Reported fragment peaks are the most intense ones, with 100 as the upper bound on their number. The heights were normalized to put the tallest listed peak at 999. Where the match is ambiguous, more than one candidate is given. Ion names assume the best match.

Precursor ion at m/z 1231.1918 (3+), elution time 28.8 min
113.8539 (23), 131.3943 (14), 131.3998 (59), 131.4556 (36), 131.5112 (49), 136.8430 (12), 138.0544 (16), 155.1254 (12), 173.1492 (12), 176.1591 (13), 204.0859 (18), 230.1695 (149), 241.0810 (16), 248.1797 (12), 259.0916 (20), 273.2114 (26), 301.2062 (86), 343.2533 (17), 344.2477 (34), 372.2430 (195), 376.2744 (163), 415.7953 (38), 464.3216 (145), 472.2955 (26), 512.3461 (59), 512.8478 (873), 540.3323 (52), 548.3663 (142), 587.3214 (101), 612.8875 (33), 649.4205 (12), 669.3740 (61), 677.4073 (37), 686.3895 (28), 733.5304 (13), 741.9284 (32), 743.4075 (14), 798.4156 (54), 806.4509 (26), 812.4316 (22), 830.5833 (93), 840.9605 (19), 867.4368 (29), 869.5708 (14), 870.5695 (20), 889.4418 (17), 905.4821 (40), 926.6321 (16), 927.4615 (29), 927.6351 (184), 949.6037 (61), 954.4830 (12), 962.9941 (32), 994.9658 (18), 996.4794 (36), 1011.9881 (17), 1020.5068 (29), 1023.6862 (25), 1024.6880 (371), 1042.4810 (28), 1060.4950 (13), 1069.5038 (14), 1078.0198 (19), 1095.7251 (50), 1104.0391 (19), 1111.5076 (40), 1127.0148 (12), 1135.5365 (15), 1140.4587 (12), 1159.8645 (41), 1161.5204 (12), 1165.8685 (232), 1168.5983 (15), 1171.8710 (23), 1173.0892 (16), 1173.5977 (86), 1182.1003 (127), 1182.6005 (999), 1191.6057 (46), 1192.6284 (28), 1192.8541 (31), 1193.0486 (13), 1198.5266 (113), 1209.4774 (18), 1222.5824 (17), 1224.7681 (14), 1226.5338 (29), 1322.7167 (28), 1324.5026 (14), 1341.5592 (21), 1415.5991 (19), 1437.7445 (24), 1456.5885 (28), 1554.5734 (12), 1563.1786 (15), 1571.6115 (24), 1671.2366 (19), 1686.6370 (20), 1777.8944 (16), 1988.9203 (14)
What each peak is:
376.2744 → y1+ +K(+229.16)
733.5304 → y2+ +K(+229.16)
830.5833 → y3+ +P
415.7953 → y3++
927.6351 → y4+ +P
464.3216 → y4++
1024.6880 → y5+ +P
512.8478 → y5++
1095.7251 → y6+ +A
548.3663 → y6++
1224.7681 → y7+ +E
612.8875 → y7++
677.4073 → y8++ +E
741.9284 → y9++ +E
806.4509 → y10++ +E
1011.9881 → y13++ +DES(+79.97)
1069.5038 → y14++ +D
1127.0148 → y15++ +D
301.2062 → b1+ +(+229.16)-A
372.2430 → b2+ +A
540.3323 → b4+ +PA
669.3740 → b5+ +E
798.4156 → b6+ +E
1209.4774 → b9+ +S(+79.97)ED
1324.5026 → b10+ +D
1554.5734 → b12+ +DD
840.9605 → y11-H3PO4++
905.4821 → y12-H3PO4++
962.9941 → y13-H3PO4++
1020.5068 → y14-H3PO4++
1060.4950 → y14-H2O++
1078.0198 → y15-H3PO4++
1135.5365 → y16-H3PO4++
1193.0486 → y17-H3PO4++
867.4368 → b7-H3PO4+
996.4794 → b8-H3PO4+
1111.5076 → b9-H3PO4+
1226.5338 → b10-H3PO4+
1341.5592 → b11-H3PO4+
1456.5885 → b12-H3PO4+
1571.6115 → b13-H3PO4+
1686.6370 → b14-H3PO4+
273.2114 → a1+
344.2477 → a2+
1198.5266 → parent-H3PO4+++
241.0810 → internal EE-H2O
259.0916 → internal EE
649.4205 → internal PPPK(+229.16)
230.1695 → whole tag
Sequence: (+229.16)-AAPAEES(+79.97)EDDDDDDES(+79.97)EEEEAPPPK(+229.16)K(+229.16)
Probability correct: 99%
Mods: a TMT 6/10/11-plex tag on the N-terminus, phosphorylation on S7, phosphorylation on S16, a TMT 6/10/11-plex tag on K25 and a TMT 6/10/11-plex tag on K26 | Chemical formula: C138[13C]12H232N31[15N]3O69P2 | Monoisotopic mass: 3690.5479 Da | Error: +1.5 ppm | Share of listed intensity explained: 57% | Protein: Nucleolin (ncl, B8JLQ3) | Location: 156-181 | Organism: Danio rerio | Measured neutral mass: 3690.554 Da | Residues whose order the peaks leave open: P3-A4, S7-D9, D14-S16

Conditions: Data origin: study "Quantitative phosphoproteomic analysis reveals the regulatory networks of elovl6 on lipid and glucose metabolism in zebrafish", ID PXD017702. The sample material stems from Danio rerio. Sample details: material: liver; extract: IMAC phosphopeptide enrichment; tmt mix: wild type and elovl6 knockout livers. Digestion protease: trypsin. Mass spectrometer Q Exactive Plus, fragmentation HCD.